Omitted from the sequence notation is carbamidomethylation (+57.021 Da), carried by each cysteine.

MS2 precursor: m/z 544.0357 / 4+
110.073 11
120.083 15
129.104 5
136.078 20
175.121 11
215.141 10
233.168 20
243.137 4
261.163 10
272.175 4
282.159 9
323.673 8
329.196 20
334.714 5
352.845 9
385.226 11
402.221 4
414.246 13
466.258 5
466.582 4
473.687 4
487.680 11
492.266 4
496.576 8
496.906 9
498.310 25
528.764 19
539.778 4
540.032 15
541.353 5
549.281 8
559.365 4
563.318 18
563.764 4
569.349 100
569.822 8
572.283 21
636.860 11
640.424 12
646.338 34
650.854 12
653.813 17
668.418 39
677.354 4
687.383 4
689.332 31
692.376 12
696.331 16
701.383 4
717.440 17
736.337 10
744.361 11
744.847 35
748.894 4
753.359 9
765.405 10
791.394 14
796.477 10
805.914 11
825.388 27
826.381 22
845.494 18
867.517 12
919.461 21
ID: RLDLAVQAYSHQNNPHGPR
Probability: 99%
Modified residues: none
Chemical formula: C93H145N33O28
Calculated mass: 2172.0937 Da
Mass error: +9.2 ppm
Share of listed intensity explained: 59%
Cleavages seen: 16 of 18
Taxon: Homo sapiens
Observed mass: 2172.114 Da
Order taken from the database: R1-D3
Identified fragments: 110.07 H immonium, 136.08 Y immonium, 175.12 y1, 272.18 y2, 282.16 y5^2+, 329.20 y3, 334.71 b6^2+, 352.85 y9^3+, 385.23 b3, 466.26 y4, 498.31 b4, 528.76 y9^2+, 539.78 prec-NH3^4+, 541.35 a5, 563.32 y5, 563.76 y10-NH3^2+, 569.35 b5, 572.28 y10^2+, 640.42 a6, 653.81 y11^2+, 668.42 b6, 677.35 y6, 689.33 y12^2+, 744.36 y13-H2O^2+, 744.85 y13-NH3^2+, 748.89 b13^2+, 753.36 y13^2+, 791.39 y7, 796.48 b7, 805.91 b14^2+, 867.52 b8, 919.46 y8

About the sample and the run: The origin of the sample is Homo sapiens. Which fragmentation method? HCD.